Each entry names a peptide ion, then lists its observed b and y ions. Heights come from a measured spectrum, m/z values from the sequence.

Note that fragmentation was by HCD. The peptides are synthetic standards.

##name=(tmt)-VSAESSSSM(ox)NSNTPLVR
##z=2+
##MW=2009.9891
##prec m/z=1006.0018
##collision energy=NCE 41
Ion m/z | Relative | Ion
---: | ---: | ---:
1047.525 | 70 | y9
964.478 | 120 | b8
900.490 | 130 | y8
877.446 | 150 | b7
790.414 | 200 | b6
786.447 | 80 | y7
703.382 | 340 | b5
699.415 | 90 | y6
616.350 | 599 | b4
585.372 | 80 | y5
487.308 | 410 | b3
484.324 | 739 | y4
416.271 | 709 | b2
387.271 | 50 | y3
329.239 | 789 | b1
274.187 | 100 | y2
175.119 | 999 | y1
$$$$

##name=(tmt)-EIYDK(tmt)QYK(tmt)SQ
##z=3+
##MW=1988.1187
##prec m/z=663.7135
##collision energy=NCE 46
Ion m/z | Relative | Ion
---: | ---: | ---:
882.488 | 70 | y5
754.430 | 160 | y4
750.387 | 659 | b4
635.360 | 160 | b3
620.377 | 40 | y6^2+
618.355 | 70 | b6^2+
591.366 | 180 | y3
554.326 | 40 | b5^2+
472.297 | 360 | b2
359.213 | 999 | b1
147.076 | 50 | y1
$$$$

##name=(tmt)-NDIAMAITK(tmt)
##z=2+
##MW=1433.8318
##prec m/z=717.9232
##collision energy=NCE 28
Ion m/z | Relative | Ion
---: | ---: | ---:
1091.633 | 80 | y8
1059.571 | 100 | b8
976.606 | 500 | y7
958.523 | 300 | b7
863.522 | 450 | y6
845.439 | 260 | b6
792.485 | 290 | y5
774.402 | 280 | b5
661.445 | 350 | y4
643.361 | 340 | b4
590.407 | 290 | y3
572.324 | 400 | b3
477.323 | 490 | y2
459.240 | 999 | b2
376.276 | 320 | y1
344.213 | 170 | b1
$$$$

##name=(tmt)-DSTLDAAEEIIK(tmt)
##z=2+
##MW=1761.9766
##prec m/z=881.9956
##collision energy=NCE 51
Ion m/z | Relative | Ion
---: | ---: | ---:
1032.505 | 40 | b8
903.462 | 100 | b7
832.425 | 220 | b6
761.388 | 999 | b5
646.361 | 160 | b4
602.444 | 20 | y3
533.277 | 500 | b3
489.360 | 110 | y2
432.229 | 569 | b2
376.276 | 350 | y1
345.197 | 999 | b1
$$$$

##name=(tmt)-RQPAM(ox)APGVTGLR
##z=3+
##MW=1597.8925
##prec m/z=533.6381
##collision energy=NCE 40
Ion m/z | Relative | Ion
---: | ---: | ---:
1054.567 | 10 | b8
988.524 | 10 | y10
917.487 | 10 | y9
900.492 | 20 | b6
829.455 | 20 | b5
770.452 | 300 | y8
712.898 | 10 | b12^2+
699.415 | 999 | y7
627.845 | 40 | b10^2+
611.383 | 20 | b3
602.362 | 509 | y6
577.321 | 60 | b9^2+
545.341 | 210 | y5
527.787 | 140 | b8^2+
514.330 | 30 | b2
450.750 | 50 | b6^2+
446.272 | 210 | y4
415.231 | 150 | b5^2+
386.271 | 130 | b1
385.730 | 10 | y8^2+
350.211 | 280 | y7^2+
345.224 | 100 | y3
341.714 | 280 | b4^2+
306.195 | 70 | b3^2+
288.203 | 20 | y2
257.669 | 140 | b2^2+
193.639 | 120 | b1^2+
175.119 | 460 | y1
$$$$

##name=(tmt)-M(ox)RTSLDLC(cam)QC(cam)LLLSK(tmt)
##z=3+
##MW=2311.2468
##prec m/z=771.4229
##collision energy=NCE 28
Ion m/z | Relative | Ion
---: | ---: | ---:
1363.764 | 71 | y9
962.591 | 143 | y6
925.480 | 214 | b13^2+
868.938 | 428 | b12^2+
812.396 | 571 | b11^2+
802.560 | 214 | y5
755.854 | 571 | b10^2+
689.476 | 642 | y4
675.839 | 143 | b9^2+
611.810 | 71 | b8^2+
576.392 | 999 | y3
475.252 | 571 | b6^2+
463.308 | 999 | y2
376.276 | 428 | y1
$$$$

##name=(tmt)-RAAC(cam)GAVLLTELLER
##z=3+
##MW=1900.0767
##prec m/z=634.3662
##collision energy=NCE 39
Ion m/z | Relative | Ion
---: | ---: | ---:
1141.671 | 10 | b9
1085.656 | 40 | y9
1028.587 | 70 | b8
986.588 | 210 | y8
915.503 | 180 | b7
873.504 | 480 | y7
863.990 | 10 | b14^2+
816.435 | 230 | b6
760.420 | 619 | y6
745.398 | 60 | b5
742.926 | 30 | b12^2+
688.376 | 10 | b4
687.376 | 120 | y12^2+
686.384 | 160 | b11^2+
659.372 | 220 | y5
621.863 | 100 | b10^2+
571.339 | 210 | b9^2+
530.330 | 340 | y4
528.346 | 30 | b3
514.797 | 699 | b8^2+
458.255 | 999 | b7^2+
437.256 | 20 | y7^2+
417.246 | 150 | y3
408.721 | 859 | b6^2+
386.271 | 20 | b1
373.202 | 230 | b5^2+
344.692 | 50 | b4^2+
304.162 | 90 | y2
264.676 | 30 | b3^2+
229.158 | 10 | b2^2+
193.639 | 50 | b1^2+
175.119 | 559 | y1
$$$$

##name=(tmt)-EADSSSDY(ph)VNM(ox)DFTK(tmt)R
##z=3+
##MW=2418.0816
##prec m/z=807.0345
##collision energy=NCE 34
Ion m/z | Relative | Ion
---: | ---: | ---:
1377.541 | 10 | b10
1263.498 | 10 | b9
1164.430 | 50 | b8
1030.945 | 30 | y15^2+
937.913 | 40 | y13^2+
921.400 | 290 | b7
895.520 | 30 | y5
807.365 | 999 | y10^2+
780.493 | 40 | y4
749.852 | 90 | y9^2+
719.341 | 80 | b5
633.424 | 30 | y3
632.309 | 90 | b4
628.337 | 20 | y8^2+
578.803 | 50 | y7^2+
545.277 | 480 | b3
532.377 | 20 | y2
521.781 | 30 | y6^2+
448.264 | 140 | y5^2+
430.250 | 90 | b2
390.750 | 639 | y4^2+
359.213 | 190 | b1
317.216 | 50 | y3^2+
266.692 | 120 | y2^2+
175.119 | 190 | y1
$$$$

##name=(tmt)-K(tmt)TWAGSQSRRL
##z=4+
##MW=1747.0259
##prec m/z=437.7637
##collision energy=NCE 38
Ion m/z | Relative | Ion
---: | ---: | ---:
874.485 | 70 | y8
803.448 | 50 | y7
659.395 | 40 | y5
581.310 | 280 | y10^2+
545.326 | 310 | b6^2+
530.786 | 190 | y9^2+
501.810 | 999 | b5^2+
487.617 | 300 | b9^3+
473.300 | 609 | b4^2+
402.228 | 150 | y7^2+
344.742 | 539 | b2^2+
294.218 | 180 | b1^2+
292.167 | 60 | y8^3+
288.203 | 170 | y2
266.172 | 70 | y4^2+
132.102 | 60 | y1
$$$$

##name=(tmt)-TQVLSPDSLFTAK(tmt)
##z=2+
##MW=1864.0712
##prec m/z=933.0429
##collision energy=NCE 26
Ion m/z | Relative | Ion
---: | ---: | ---:
1534.868 | 100 | y12
1406.809 | 200 | y11
1317.725 | 100 | b10
1307.741 | 500 | y10
1194.657 | 799 | y9
1170.657 | 200 | b9
1107.625 | 999 | y8
970.541 | 699 | b7
895.545 | 799 | y6
758.461 | 999 | b5
695.429 | 200 | y4
671.429 | 899 | b4
558.345 | 699 | b3
548.361 | 200 | y3
459.276 | 400 | b2
447.313 | 300 | y2
376.276 | 500 | y1
331.218 | 300 | b1
$$$$

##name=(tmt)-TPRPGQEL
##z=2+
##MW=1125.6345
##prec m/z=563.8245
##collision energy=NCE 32
Ion m/z | Relative | Ion
---: | ---: | ---:
866.505 | 23 | b6
796.431 | 746 | y7
699.378 | 23 | y6
584.372 | 264 | b3
543.277 | 505 | y5
498.277 | 999 | b7^2+
433.756 | 172 | b6^2+
389.203 | 46 | y3
369.727 | 172 | b5^2+
331.218 | 884 | b1
261.145 | 69 | y2
132.102 | 92 | y1
$$$$

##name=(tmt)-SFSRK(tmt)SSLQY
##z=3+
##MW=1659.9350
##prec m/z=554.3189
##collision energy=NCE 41
Ion m/z | Relative | Ion
---: | ---: | ---:
954.546 | 272 | y6
740.438 | 318 | b9^2+
707.404 | 863 | b4
676.409 | 500 | b8^2+
672.877 | 681 | y9^2+
619.867 | 409 | b7^2+
599.343 | 545 | y8^2+
576.351 | 409 | b6^2+
555.827 | 182 | y7^2+
551.303 | 681 | b3
464.271 | 908 | b2
354.206 | 363 | b4^2+
317.202 | 636 | b1
310.140 | 272 | y2
182.081 | 999 | y1
$$$$